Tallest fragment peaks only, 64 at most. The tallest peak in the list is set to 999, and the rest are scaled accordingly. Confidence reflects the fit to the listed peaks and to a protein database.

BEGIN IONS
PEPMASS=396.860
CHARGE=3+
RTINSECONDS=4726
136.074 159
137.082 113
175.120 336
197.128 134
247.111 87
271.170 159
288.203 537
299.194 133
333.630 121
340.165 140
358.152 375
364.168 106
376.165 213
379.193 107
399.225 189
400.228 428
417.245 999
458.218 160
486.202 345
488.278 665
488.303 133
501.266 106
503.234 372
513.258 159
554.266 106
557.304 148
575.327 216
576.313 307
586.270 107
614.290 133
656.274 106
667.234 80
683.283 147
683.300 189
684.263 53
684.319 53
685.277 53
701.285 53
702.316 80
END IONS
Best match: YH[+57.0215]QQSAEIR
Estimated probability: 70%
Competing matches: [+57.0215]-YHQQSAEIR - 20%
The site of the modification is ambiguous.
Precursor neutral mass: 1187.558 Da
Identified fragments (first sequence):
- Y immonium, 136.07
- y1, 175.12
- y2, 288.20
- b2, 358.15
- y3, 417.25
- a3, 458.22
- b3, 486.20
- y4, 488.28
- y8^2, 513.26
- y5-H2O, 557.30
- b5-H2O, 683.28
- b5-NH3, 684.26

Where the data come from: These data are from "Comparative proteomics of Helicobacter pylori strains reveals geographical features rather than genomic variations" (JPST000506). Conditions of this sample: organism: Helicobacter pylori. Cleaved with trypsin.